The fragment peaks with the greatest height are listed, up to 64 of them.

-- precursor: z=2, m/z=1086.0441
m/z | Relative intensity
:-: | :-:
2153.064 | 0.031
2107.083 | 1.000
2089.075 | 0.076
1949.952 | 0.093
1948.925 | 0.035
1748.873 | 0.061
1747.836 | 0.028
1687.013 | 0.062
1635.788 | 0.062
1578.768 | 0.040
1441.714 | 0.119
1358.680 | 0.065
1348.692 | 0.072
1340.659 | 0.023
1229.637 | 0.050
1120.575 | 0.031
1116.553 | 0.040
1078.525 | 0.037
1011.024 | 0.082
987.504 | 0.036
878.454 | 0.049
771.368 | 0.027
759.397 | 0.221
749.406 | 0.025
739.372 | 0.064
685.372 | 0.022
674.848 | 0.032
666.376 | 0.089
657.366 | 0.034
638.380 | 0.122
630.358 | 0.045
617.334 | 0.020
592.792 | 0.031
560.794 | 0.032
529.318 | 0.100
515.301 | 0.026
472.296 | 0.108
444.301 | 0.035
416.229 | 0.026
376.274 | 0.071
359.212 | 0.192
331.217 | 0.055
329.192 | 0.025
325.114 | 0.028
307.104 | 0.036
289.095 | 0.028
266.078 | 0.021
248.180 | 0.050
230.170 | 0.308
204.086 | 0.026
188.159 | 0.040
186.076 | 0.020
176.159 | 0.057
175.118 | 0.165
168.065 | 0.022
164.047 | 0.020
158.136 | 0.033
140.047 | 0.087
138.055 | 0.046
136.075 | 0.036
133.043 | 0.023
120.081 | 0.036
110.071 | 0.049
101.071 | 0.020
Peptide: [TMT6plex]-ELGHM[Oxidation]ELEIDEVLNER [99%]
Modifications: a TMT 6/10/11-plex tag on the N-terminus and oxidation on M5 | Theoretical neutral mass: 2170.0779 Da | Precursor error: -2.0 ppm | Intensity explained: 47% | Backbone bonds with an ion: 11 of 15 | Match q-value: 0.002 | Species: Nematostella vectensis | Observed mass: 2170.074 Da | Order not shown by the fragments: I9-D10, V12-E15
Fragment assignments: 175.118 [y1+], 630.358 [y5+], 759.397 [y6+], 987.504 [y8+], 1116.553 [y9+], 1229.637 [y10+], 1358.680 [y11+], 359.212 [b1+], 472.296 [b2+], 529.318 [b3+], 666.376 [b4+], 592.792 [b8++], 771.368 [b11++], 1340.659 [y11-H2O+], 1441.714 [y12-CH4SO+], 1578.768 [y13-CH4SO+], 1635.788 [y14-CH4SO+], 1748.873 [y15-CH4SO+], 878.454 [b6-CH4SO+], 1120.575 [b8-CH4SO+], 1348.692 [b10-CH4SO+], 331.217 [a1+], 444.301 [a2+], 638.380 [a4+], 110.071 [H immonium], 230.170 [whole tag]

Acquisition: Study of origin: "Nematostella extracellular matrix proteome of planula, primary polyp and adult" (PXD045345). Organism of origin: Nematostella vectensis. Sample conditions: material: decellularized mesoglea (extracellular matrix). Digested with trypsin. Spectrometer: Q Exactive.